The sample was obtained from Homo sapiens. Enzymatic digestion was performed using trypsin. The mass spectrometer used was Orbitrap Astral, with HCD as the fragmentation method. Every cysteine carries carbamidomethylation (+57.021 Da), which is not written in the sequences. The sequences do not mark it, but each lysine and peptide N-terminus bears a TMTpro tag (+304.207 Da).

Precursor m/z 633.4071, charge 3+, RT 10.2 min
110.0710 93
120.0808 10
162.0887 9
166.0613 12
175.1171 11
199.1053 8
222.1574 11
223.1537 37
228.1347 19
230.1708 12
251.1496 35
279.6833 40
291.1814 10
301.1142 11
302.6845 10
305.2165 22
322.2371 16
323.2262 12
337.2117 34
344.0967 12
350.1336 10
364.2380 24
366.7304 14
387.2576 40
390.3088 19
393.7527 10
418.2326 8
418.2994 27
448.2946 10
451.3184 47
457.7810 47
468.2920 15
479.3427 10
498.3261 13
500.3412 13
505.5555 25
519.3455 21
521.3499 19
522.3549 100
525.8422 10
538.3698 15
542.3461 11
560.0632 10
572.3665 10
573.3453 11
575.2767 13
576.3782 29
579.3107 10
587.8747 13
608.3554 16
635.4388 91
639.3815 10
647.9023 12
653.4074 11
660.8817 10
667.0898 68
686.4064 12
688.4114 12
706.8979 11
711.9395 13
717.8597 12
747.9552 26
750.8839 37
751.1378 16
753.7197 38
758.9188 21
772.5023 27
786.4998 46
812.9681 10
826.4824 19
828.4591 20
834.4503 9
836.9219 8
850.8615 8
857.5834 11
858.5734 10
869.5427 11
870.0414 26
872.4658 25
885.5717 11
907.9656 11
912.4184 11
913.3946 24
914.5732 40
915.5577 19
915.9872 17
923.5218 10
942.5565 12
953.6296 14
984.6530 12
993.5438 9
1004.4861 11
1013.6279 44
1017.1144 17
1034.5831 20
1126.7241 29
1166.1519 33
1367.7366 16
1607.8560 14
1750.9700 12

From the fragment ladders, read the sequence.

The neutral mass is 1897.199 Da for the 3+ precursor at m/z 633.4071.

The y series is read from the C-terminus and starts from water plus a proton (19.018):
y1 451.3184: +432.3006 = K(+304.21)
y2 522.3549: +71.0365 = A
y3 635.4388: +113.0839 = L/I
y4 772.5023: +137.0635 = H
y5 885.5717: +113.0694 = L/I
y6 984.6530: +99.0813 = V
Delta mass, final y ion to intact peptide (MH+): 913.55 = a stretch of undetermined residues

b series | from N-terminus | start H+ (1.007):
b1 418.2994: +417.2921 = L/I with the terminal +304.21
b2 519.3455: +101.0461 = T
b3 576.3782: +57.0327 = G
b5 786.4998: +210.1216 = a gap that may be L/I + P (this step gives no order)
b6 914.5732: +128.0734 = Q
b7 1013.6279: +99.0547 = V
b8 1126.7241: +113.0962 = L/I

From these steps alone: LTG(210.1216 Da)QVLHLAK. L = Leu or Ile.

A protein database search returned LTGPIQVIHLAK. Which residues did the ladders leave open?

210.1216 = PI (calculated 210.137)
Calculated mass 1897.201 Da; observed 1897.199 Da.

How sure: confident
Matched peaks: y1 = 451.3184, y2 = 522.3549, y3 = 635.4388, y4 = 772.5023, y5 = 885.5717, y6 = 984.6530, b1 = 418.2994, b2 = 519.3455, b3 = 576.3782, b5 = 786.4998, b6 = 914.5732, b7 = 1013.6279, b8 = 1126.7241, y9-NH3(2+) = 653.4074, a1 = 390.3088, internal PIQVIH = 688.4114, immonium H = 110.0710, cleaved tag = 305.2165